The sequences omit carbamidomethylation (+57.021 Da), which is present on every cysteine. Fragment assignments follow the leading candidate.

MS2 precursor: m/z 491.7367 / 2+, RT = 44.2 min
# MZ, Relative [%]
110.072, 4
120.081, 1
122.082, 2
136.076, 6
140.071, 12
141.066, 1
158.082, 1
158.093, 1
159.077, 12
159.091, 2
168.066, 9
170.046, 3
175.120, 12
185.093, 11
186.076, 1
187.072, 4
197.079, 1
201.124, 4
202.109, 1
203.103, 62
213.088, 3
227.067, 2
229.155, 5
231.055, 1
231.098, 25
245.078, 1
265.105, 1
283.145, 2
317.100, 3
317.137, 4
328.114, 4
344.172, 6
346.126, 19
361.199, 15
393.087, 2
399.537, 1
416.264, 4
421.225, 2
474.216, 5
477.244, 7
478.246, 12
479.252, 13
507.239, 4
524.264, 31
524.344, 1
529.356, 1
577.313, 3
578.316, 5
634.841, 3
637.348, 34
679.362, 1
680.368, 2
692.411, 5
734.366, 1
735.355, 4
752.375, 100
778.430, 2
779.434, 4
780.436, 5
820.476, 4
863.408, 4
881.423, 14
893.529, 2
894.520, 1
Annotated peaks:
m/z 752.375: y5
m/z 203.103: a2
m/z 637.348: y4
m/z 524.264: y3
m/z 231.098: b2
m/z 346.126: b3
m/z 361.199: y2
m/z 881.423: y6
m/z 175.120: y1
m/z 136.076: immonium Y
m/z 344.172: y2-NH3
m/z 507.239: y3-NH3
m/z 863.408: y6-H2O
m/z 328.114: b3-H2O
m/z 735.355: y5-NH3
m/z 213.088: b2-H2O
m/z 159.091: immonium W
m/z 227.067: ED-H2O internal
m/z 245.078: ED internal
m/z 734.366: y5-H2O
m/z 158.093: y1-NH3
First choice: TEDLYWR
Posterior probability: 99%
Could also be: none found
Molecular formula: C45H63N11O14
Precursor mass error: +3.3 ppm
Cleavages seen: 6 of 6
Source protein: Sperm-associated microtubule inner protein 4 (SPMIP4, Q8N865)
Protein positions: 438-444
Order not fixed by the main ion series: none

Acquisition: Sample: Homo sapiens. Digestion of the proteins employed trypsin. The data were collected using HCD fragmentation.